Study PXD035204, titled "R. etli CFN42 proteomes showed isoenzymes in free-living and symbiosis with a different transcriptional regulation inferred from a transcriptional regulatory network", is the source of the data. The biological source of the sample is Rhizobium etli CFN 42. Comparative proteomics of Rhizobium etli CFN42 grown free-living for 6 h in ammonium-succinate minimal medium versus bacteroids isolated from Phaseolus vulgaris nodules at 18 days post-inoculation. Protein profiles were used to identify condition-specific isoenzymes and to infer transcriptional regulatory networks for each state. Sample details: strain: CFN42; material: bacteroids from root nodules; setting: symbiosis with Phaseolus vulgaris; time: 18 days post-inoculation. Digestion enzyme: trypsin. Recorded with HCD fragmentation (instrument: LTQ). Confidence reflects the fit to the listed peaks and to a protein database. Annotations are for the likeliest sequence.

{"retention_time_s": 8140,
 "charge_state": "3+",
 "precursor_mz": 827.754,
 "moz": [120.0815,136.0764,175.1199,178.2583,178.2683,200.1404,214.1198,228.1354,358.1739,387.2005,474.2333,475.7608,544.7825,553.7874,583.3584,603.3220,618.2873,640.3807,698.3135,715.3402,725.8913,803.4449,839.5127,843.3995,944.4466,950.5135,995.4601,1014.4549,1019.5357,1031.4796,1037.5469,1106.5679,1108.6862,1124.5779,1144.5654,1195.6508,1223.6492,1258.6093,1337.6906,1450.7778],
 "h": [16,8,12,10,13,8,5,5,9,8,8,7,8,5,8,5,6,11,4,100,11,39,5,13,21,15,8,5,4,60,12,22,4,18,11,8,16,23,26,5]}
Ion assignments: [(175.1199, "y1"), (387.2005, "y3"), (474.2333, "y4"), (618.2873, "y6"), (715.3402, "y7"), (358.1739, "y7²⁺"), (843.3995, "y8"), (944.4466, "y9"), (1031.4796, "y10"), (1144.5654, "y11"), (1258.6093, "y12"), (583.3584, "b5"), (640.3807, "b6"), (803.4449, "b7"), (950.5135, "b8"), (475.7608, "b8²⁺"), (1037.5469, "b9"), (1124.5779, "b10"), (1223.6492, "b11"), (1337.6906, "b12"), (1450.7778, "b13"), (725.8913, "b13²⁺"), (698.3135, "y7-NH3"), (1014.4549, "y10-NH3"), (1019.5357, "b9-H2O"), (1106.5679, "b10-H2O"), (553.7874, "b10-H2O²⁺"), (603.3220, "b11-H2O²⁺"), (1195.6508, "a11"), (200.1404, "int. NI-CO"), (214.1198, "int. VN"), (228.1354, "int. NI"), (120.0815, "Imm-F"), (136.0764, "Imm-Y")]
Assignment: RLEALGYFSSVNISTQPGSSPDR (99%)
Mods: none
Formula: C107H169N31O37
Intensity explained: 92%
Backbone bonds with an ion: 16 of 22
Protein's organism: Rhizobium etli
Measured neutral mass: 2480.240 Da